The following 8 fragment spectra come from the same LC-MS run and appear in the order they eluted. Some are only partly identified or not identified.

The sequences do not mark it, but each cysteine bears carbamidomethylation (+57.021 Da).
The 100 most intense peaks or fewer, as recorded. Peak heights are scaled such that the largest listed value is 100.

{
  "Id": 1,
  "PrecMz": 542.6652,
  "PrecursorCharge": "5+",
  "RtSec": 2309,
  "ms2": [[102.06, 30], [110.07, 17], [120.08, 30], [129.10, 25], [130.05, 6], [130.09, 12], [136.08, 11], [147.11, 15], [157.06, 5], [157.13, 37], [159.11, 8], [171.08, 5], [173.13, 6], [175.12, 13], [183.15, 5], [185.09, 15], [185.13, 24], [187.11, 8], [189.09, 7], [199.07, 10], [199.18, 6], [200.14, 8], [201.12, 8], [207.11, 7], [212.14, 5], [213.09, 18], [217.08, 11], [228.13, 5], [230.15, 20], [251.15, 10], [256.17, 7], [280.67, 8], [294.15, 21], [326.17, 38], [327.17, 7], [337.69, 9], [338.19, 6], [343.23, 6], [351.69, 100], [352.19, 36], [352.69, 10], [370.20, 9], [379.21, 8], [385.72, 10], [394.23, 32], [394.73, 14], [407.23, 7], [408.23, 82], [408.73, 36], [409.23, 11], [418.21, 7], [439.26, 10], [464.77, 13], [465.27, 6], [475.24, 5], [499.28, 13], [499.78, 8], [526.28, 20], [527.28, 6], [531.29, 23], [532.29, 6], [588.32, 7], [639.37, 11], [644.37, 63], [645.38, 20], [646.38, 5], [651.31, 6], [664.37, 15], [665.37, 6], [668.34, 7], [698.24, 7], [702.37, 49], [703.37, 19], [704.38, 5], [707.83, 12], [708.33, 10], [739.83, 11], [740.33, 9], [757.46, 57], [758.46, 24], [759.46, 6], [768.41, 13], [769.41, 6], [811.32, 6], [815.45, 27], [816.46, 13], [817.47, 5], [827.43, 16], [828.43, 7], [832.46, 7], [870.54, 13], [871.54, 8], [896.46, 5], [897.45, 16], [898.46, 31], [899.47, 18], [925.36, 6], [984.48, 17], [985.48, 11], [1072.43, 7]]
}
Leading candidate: HLHSLNLLSSEGGSDEHDINFLM(ox)K
Estimated probability: 0.99
Cleavages seen: 12 of 23
Annotated peaks: 102.06 Imm-E, 110.07 Imm-H, 120.08 Imm-F, 129.10 y1-H2O, 130.09 y1-NH3, 147.11 y1, 230.15 y2-CH4SO, 251.15 b2, 294.15 y2, 343.23 y3-CH4SO, 351.69 b6 2+, 352.19 b6 2+ isotope, 352.69 b6 2+ 2nd isotope, 370.20 b3-H2O, 407.23 y3, 408.23 b7 2+, 408.73 b7 2+ isotope, 409.23 b7 2+ 2nd isotope, 464.77 b8 2+, 465.27 b8 2+ isotope, 475.24 b4, 499.28 b9-H2O 2+, 499.78 b9-H2O 2+ isotope, 588.32 b5, 651.31 y5-NH3, 668.34 y5, 702.37 b6, 703.37 b6 isotope, 704.38 b6 2nd isotope, 707.83 y13-CH4SO 2+, 708.33 y13-CH4SO 2+ isotope, 739.83 y13 2+, 740.33 y13 2+ isotope, 815.45 b7, 816.46 b7 isotope, 817.47 b7 2nd isotope, 832.46 y7-CH4SO, 896.46 y7

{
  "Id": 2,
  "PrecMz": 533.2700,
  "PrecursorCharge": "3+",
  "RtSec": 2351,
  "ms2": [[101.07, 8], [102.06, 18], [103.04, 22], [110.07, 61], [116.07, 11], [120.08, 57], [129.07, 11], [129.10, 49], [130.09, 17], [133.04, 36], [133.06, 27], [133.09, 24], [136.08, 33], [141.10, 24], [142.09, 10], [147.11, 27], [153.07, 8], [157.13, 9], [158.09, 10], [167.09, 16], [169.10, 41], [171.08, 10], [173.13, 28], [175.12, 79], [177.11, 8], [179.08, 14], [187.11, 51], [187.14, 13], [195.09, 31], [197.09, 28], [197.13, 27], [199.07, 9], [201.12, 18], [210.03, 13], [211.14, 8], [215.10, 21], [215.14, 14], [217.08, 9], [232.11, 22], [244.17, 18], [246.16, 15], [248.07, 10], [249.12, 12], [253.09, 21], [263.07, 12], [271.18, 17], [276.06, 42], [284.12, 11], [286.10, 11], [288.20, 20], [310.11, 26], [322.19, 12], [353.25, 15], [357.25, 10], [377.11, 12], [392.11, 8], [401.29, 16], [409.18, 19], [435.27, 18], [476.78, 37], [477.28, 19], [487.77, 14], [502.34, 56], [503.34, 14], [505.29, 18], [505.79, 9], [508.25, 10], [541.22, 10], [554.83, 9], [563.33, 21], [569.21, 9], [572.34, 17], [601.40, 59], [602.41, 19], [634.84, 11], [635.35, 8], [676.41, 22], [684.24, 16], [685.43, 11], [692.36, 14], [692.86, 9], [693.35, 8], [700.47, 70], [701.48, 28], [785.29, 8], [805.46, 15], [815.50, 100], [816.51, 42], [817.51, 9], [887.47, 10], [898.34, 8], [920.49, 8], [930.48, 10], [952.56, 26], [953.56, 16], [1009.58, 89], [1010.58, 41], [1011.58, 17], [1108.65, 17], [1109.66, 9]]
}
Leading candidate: (ac)-ATDCVGHDVVTLLR
Estimated probability: 0.99
Cleavages seen: 12 of 13
Annotated peaks: 110.07 Imm-H, 133.04 Imm-C(cam), 158.09 y1-NH3, 167.09 int. GH-CO, 173.13 int. VT-CO, 175.12 y1, 187.11 a2, 187.14 int. TL-CO, 195.09 int. GH, 197.09 b2-H2O, 197.13 int. TL-H2O, 199.07 int. TD-H2O, 201.12 int. VT, 215.10 b2, 215.14 int. TL, 217.08 int. TD, 248.07 int. DC-CO, 253.09 int. HD, 271.18 y2-NH3, 276.06 int. DC, 288.20 y2, 310.11 int. GHD, 377.11 int. TDC, 401.29 y3, 409.18 int. VGHD, 476.78 y8 2+, 477.28 y8 2+ isotope, 502.34 y4, 503.34 y4 isotope, 505.29 y9 2+, 505.79 y9 2+ isotope, 554.83 y10 2+, 601.40 y5, 602.41 y5 isotope, 634.84 y11 2+, 692.36 y12 2+, 692.86 y12 2+ isotope, 700.47 y6, 701.48 y6 isotope, 815.50 y7, 816.51 y7 isotope, 817.51 y7 2nd isotope, 898.34 b8, 952.56 y8, 953.56 y8 isotope, 1009.58 y9, 1010.58 y9 isotope, 1011.58 y9 2nd isotope, 1108.65 y10, 1109.66 y10 isotope

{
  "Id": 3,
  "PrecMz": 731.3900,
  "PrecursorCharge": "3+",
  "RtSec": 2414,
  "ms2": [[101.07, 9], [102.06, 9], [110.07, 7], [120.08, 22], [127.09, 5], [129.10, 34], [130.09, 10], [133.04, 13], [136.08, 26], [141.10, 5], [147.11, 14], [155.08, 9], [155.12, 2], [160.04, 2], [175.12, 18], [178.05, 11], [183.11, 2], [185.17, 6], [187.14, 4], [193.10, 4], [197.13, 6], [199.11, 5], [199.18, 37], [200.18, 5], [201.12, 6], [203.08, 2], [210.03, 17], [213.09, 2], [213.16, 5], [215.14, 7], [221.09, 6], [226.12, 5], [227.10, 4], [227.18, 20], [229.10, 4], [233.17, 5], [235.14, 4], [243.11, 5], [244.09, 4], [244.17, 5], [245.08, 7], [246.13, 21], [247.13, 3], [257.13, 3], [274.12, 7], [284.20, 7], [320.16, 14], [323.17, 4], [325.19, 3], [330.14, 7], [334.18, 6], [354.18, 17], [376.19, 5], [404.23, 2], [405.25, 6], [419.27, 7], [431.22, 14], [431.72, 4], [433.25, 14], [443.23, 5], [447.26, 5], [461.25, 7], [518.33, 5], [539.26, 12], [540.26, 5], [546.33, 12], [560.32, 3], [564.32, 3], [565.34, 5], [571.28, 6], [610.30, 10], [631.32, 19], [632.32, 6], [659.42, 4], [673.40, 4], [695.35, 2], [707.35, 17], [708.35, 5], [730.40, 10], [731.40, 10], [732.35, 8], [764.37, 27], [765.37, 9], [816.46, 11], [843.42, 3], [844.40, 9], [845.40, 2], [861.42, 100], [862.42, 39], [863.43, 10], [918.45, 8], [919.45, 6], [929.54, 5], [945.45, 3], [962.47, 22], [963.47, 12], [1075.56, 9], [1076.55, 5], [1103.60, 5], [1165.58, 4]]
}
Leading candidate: IIGYVISNQQITPGPAYSNR as its M+1 isotope
Estimated probability: 0.90
Cleavages seen: 14 of 19
Annotated peaks: 101.07 Imm-Q, 127.09 int. PG-CO, 136.08 Imm-Y, 155.08 int. PG, 175.12 y1, 183.11 int. IS-H2O, 185.17 int. VI-CO, 187.14 int. IT-CO, 193.10 int. GY-CO, 197.13 int. IT-H2O, 199.11 int. TP, 199.18 a2, 200.18 a2 isotope, 201.12 int. IS, 213.16 int. VI, 215.14 int. IT, 221.09 int. GY, 226.12 int. GPA, 227.18 b2, 243.11 int. NQ, 257.13 int. QQ, 284.20 b3, 320.16 int. GYV, 323.17 int. PGPA, 330.14 int. SNQ, 334.18 int. IGY, 354.18 y6 2+, 376.19 y3, 419.27 a4, 431.22 y8 2+, 431.72 y8 2+ isotope, 433.25 int. IGYV, 443.23 int. ISNQ, 447.26 b4, 518.33 a5, 539.26 y4, 540.26 y4 isotope, 546.33 b5, 610.30 y5, 659.42 b6, 707.35 y6, 708.35 y6 isotope, 764.37 y7, 765.37 y7 isotope, 843.42 y8-H2O, 844.40 y8-NH3, 845.40 y8-NH3 isotope, 861.42 y8, 862.42 y8 isotope, 863.43 y8 2nd isotope, 945.45 y9-NH3, 962.47 y9, 963.47 y9 isotope, 1075.56 y10, 1076.55 y10 isotope

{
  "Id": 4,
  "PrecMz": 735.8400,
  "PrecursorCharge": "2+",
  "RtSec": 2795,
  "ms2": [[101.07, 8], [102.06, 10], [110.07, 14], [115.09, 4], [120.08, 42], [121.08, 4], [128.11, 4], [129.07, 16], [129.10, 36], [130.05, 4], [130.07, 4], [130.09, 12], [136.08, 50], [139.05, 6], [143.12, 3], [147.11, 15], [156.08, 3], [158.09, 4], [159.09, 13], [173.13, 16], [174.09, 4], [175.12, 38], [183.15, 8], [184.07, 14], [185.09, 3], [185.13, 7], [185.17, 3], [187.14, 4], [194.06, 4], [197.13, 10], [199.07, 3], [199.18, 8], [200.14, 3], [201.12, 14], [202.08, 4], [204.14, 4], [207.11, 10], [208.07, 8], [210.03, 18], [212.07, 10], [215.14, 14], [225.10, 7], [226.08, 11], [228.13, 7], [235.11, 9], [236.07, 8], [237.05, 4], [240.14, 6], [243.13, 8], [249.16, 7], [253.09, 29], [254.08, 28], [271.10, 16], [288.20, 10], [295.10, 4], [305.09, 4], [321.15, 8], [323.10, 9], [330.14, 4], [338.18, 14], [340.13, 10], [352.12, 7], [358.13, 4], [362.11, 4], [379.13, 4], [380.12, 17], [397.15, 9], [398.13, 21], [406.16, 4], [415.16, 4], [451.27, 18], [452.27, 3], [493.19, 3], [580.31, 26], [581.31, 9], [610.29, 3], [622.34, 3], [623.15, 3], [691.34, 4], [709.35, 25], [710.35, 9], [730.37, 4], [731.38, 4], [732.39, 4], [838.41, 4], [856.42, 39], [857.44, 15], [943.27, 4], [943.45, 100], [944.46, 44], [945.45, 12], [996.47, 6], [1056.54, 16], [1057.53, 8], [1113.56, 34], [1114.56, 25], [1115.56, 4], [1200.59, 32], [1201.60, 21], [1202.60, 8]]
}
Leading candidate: (ac)-NNSGLSFEELYR
Estimated probability: 0.90
Cleavages seen: 10 of 11
Annotated peaks: 102.06 Imm-E, 120.08 Imm-F, 121.08 Imm-F isotope, 129.07 a1, 136.08 Imm-Y, 158.09 y1-NH3, 173.13 int. LS-CO, 174.09 int. NS-CO, 175.12 y1, 184.07 int. NS-H2O, 201.12 int. LS, 202.08 int. NS, 207.11 int. SF-CO, 215.14 int. EL-CO, 235.11 int. SF, 243.13 int. EL, 253.09 b2-H2O, 254.08 b2-NH3, 271.10 b2, 321.15 y2-NH3, 330.14 a3, 338.18 y2, 340.13 b3-H2O, 358.13 b3, 397.15 b4-H2O, 398.13 b4-NH3, 406.16 int. FEE, 415.16 b4, 451.27 y3, 452.27 y3 isotope, 493.19 int. SFEE, 580.31 y4, 581.31 y4 isotope, 691.34 y5-H2O, 709.35 y5, 710.35 y5 isotope, 838.41 y6-H2O, 856.42 y6, 943.45 y7, 944.46 y7 isotope, 945.45 y7 2nd isotope, 1056.54 y8, 1113.56 y9, 1114.56 y9 isotope, 1200.59 y10, 1201.60 y10 isotope, 1202.60 y10 2nd isotope

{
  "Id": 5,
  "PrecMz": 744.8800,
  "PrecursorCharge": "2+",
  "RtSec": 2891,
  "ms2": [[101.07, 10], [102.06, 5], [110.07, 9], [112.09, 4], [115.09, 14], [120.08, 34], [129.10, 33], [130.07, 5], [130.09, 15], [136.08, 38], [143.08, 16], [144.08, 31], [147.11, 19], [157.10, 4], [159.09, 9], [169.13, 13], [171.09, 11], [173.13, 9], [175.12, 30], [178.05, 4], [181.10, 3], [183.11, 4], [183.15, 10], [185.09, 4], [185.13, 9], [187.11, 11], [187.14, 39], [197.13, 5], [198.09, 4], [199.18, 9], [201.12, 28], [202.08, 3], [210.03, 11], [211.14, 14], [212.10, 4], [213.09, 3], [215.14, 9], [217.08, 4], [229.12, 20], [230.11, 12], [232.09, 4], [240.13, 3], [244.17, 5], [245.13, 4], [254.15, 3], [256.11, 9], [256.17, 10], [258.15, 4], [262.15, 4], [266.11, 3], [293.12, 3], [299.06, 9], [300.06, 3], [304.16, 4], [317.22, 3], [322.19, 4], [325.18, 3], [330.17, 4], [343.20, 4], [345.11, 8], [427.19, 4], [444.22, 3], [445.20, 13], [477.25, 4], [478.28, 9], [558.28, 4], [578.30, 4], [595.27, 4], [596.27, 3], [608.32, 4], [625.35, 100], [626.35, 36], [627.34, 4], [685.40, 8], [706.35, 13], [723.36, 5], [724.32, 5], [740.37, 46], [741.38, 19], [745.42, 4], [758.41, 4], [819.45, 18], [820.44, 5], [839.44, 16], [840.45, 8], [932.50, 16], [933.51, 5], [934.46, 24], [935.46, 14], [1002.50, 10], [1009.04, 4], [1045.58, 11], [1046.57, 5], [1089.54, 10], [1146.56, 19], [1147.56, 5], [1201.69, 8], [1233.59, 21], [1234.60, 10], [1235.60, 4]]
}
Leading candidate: AALSGSYVN(deam)FGVFR
Estimated probability: 0.99
Cleavages seen: 11 of 13
Annotated peaks: 112.09 Imm-R-NH3, 115.09 a2, 120.08 Imm-F, 136.08 Imm-Y, 143.08 b2, 175.12 y1, 232.09 int. SGS, 240.13 int. LSG-H2O, 256.17 b3, 258.15 int. LSG, 304.16 int. FGV, 322.19 y2, 325.18 b4-H2O, 343.20 b4, 478.28 y4, 608.32 y5-NH3, 625.35 y5, 626.35 y5 isotope, 740.37 y6, 741.38 y6 isotope, 839.44 y7, 840.45 y7 isotope, 1002.50 y8, 1089.54 y9, 1146.56 y10, 1147.56 y10 isotope, 1233.59 y11, 1234.60 y11 isotope, 1235.60 y11 2nd isotope

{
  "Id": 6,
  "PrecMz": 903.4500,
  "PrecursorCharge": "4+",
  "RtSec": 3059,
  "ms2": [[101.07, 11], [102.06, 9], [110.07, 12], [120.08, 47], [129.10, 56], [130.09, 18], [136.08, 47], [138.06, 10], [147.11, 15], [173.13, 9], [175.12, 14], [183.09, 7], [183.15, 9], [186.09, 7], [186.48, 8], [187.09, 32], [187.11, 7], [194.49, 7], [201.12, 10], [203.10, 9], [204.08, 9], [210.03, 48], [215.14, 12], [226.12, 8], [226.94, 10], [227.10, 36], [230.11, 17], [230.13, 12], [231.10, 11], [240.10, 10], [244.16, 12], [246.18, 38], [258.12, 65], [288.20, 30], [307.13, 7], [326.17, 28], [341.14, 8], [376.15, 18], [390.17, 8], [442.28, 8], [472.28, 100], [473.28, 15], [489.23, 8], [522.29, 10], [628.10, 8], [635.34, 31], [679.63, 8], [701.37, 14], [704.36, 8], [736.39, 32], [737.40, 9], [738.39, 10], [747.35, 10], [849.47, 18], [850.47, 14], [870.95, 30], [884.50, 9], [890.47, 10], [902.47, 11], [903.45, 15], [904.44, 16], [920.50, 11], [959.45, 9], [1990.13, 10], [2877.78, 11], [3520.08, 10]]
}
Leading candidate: AWVN(deam)QLETQTGEASKLPYDVTTEQALTYPEVK
Estimated probability: 0.40
Could also be: AWVNQ(deam)LETQTGEASKLPYDVTTEQALTYPEVK (0.15); AWVNQLETQ(deam)TGEASKLPYDVTTEQALTYPEVK (0.15); AWVNQLETQTGEASKLPYDVTTEQ(deam)ALTYPEVK (0.10); something unlisted (0.20)
Annotated peaks, assuming the first: 101.07 Imm-Q, 102.06 Imm-E, 129.10 y1-H2O, 130.09 y1-NH3, 136.08 Imm-Y, 147.11 y1, 230.13 a2, 246.18 y2, 258.12 b2, 326.17 int. PEV, 376.15 int. PYD, 390.17 int. YPE, 472.28 y4, 473.28 y4 isotope, 489.23 int. LPYD, 635.34 y5, 736.39 y6, 737.40 y6 isotope, 849.47 y7, 850.47 y7 isotope, 903.45 prec 4+, 920.50 y8

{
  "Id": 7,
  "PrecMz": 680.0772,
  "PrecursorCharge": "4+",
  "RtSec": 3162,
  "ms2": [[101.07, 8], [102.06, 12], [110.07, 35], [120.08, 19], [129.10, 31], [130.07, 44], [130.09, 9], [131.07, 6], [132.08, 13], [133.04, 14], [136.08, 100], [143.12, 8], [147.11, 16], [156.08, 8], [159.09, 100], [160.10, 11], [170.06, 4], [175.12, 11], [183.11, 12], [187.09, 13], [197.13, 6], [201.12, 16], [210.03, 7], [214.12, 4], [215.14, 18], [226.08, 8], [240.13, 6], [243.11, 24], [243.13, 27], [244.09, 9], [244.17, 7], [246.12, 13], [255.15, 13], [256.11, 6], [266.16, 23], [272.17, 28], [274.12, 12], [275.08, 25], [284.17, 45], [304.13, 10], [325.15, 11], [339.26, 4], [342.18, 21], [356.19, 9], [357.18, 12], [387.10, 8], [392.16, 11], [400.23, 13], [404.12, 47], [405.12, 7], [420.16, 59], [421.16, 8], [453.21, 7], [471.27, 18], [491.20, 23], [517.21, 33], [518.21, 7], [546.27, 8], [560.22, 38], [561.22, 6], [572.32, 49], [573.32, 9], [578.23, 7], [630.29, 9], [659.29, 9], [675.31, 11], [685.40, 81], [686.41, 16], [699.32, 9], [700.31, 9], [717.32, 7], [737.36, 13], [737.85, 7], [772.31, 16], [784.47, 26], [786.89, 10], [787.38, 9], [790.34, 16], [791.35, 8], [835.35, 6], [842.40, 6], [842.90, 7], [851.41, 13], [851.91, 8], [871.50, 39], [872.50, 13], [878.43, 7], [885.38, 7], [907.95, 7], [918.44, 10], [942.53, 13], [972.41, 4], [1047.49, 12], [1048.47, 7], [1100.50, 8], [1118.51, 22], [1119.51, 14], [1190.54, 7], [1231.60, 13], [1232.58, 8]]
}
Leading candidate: CNELLSWLEVNQLAEKDEFDHK
Estimated probability: 0.99
Cleavages seen: 18 of 21
Annotated peaks: 101.07 Imm-Q, 102.06 Imm-E, 110.07 Imm-H, 120.08 Imm-F, 129.10 y1-H2O, 130.09 y1-NH3, 133.04 a1, 147.11 y1, 159.09 Imm-W, 160.10 Imm-W isotope, 266.16 y2-H2O, 275.08 b2, 284.17 y2, 342.18 int. VNQ, 356.19 int. NQL, 357.18 int. NEL, 387.10 b3-NH3, 404.12 b3, 405.12 b3 isotope, 517.21 b4, 518.21 b4 isotope, 546.27 y4, 630.29 b5, 675.31 y5, 699.32 b6-H2O, 717.32 b6, 737.36 y12 2+, 786.89 y13 2+, 790.34 y6, 842.40 y14-H2O 2+, 842.90 y14-H2O 2+ isotope, 851.41 y14 2+, 851.91 y14 2+ isotope, 885.38 b7-H2O, 907.95 y15 2+, 918.44 y7, 1047.49 y8, 1100.50 y9-H2O, 1118.51 y9, 1119.51 y9 isotope, 1231.60 y10

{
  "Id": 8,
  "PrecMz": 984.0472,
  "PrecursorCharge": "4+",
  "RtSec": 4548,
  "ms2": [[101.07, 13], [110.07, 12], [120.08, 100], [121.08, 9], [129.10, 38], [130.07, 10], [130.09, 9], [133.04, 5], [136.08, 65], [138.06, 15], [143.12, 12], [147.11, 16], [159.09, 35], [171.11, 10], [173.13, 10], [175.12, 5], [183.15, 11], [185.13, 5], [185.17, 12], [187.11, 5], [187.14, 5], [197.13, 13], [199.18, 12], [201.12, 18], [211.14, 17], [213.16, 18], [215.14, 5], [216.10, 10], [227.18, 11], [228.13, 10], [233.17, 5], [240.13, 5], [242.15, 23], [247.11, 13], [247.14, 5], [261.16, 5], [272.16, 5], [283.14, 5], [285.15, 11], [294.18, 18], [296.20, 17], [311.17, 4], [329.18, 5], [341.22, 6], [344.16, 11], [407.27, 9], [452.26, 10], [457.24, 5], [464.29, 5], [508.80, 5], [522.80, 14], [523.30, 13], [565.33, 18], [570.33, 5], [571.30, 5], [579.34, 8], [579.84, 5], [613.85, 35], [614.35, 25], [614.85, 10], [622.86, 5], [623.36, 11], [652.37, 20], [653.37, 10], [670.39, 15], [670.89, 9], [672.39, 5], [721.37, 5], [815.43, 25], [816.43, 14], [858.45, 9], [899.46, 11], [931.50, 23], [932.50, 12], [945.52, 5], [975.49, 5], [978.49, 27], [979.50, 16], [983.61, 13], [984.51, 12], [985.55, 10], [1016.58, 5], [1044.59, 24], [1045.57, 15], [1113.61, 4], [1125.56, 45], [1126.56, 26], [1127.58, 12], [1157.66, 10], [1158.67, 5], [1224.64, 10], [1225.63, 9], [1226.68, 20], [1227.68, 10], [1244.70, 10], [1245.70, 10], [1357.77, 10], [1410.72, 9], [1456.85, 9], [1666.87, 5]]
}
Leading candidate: VSSYRQPIIISIVLQLSQQLSGINAVFYYSTGIFK
Estimated probability: 0.99
Cleavages seen: 19 of 34
Annotated peaks: 101.07 Imm-Q, 120.08 Imm-F, 121.08 Imm-F isotope, 129.10 y1-H2O, 130.09 y1-NH3, 136.08 Imm-Y, 143.12 int. GI-CO, 147.11 y1, 171.11 int. GI, 173.13 int. IS-CO, 183.15 int. PI-CO, 185.17 int. IV-CO, 187.11 b2, 199.18 int. II-CO, 201.12 int. IS, 211.14 int. PI, 213.16 int. IV, 216.10 int. SQ, 227.18 int. II, 228.13 int. IN, 233.17 int. IF-CO, 242.15 int. LQ, 247.14 int. VF, 261.16 int. IF, 272.16 int. TGI, 285.15 int. GIN, 294.18 y2, 311.17 int. QLS-H2O, 329.18 int. QLS, 341.22 int. VLQ, 344.16 int. SQQ, 407.27 y3, 457.24 b8-H2O 2+, 464.29 y4, 522.80 b9 2+, 523.30 b9 2+ isotope, 565.33 y5, 570.33 b10-H2O 2+, 579.34 b10 2+, 579.84 b10 2+ isotope, 613.85 b11-H2O 2+, 614.35 b11-H2O 2+ isotope, 614.85 b11-H2O 2+ 2nd isotope, 622.86 b11 2+, 652.37 y6, 670.39 b12-H2O 2+, 670.89 b12-H2O 2+ isotope, 721.37 b6, 815.43 y7, 816.43 y7 isotope, 931.50 b8, 932.50 b8 isotope, 978.49 y8, 979.50 y8 isotope, 1044.59 b9, 1125.56 y9, 1126.56 y9 isotope, 1157.66 b10, 1158.67 b10 isotope, 1224.64 y10, 1225.63 y10 isotope, 1226.68 b11-H2O, 1227.68 b11-H2O isotope, 1244.70 b11, 1245.70 b11 isotope, 1357.77 b12, 1456.85 b13, 1666.87 y15

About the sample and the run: The sample derives from Homo sapiens. Recorded for this sample: material: ejaculated spermatozoa. The digest was prepared with trypsin. Fragmentation was carried out by HCD.